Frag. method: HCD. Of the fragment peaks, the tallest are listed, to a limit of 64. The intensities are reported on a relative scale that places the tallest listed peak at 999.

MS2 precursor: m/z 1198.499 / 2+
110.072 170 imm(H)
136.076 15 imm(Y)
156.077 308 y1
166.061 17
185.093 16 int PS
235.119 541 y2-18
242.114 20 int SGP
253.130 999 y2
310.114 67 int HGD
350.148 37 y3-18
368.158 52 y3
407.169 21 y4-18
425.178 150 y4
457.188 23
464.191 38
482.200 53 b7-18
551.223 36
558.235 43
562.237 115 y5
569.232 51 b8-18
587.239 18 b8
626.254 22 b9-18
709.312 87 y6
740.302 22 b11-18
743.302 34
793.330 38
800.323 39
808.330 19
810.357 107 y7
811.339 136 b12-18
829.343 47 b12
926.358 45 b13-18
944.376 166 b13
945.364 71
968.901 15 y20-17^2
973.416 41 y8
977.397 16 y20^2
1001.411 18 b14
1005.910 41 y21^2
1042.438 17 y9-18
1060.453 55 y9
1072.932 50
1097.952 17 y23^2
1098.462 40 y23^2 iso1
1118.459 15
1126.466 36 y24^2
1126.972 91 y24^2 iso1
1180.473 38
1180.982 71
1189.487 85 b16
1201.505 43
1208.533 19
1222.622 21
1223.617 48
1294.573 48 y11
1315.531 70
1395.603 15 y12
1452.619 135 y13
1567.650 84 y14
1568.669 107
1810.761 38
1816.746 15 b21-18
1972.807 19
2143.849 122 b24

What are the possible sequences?
GSGPSGGSGGGAN(+0.98)GTSFSYTFHGDPH
ID confidence: very high, 99%

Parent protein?
DnaJ homolog subfamily B member 1 (DNAJB1, P25685), residues 74 to 99.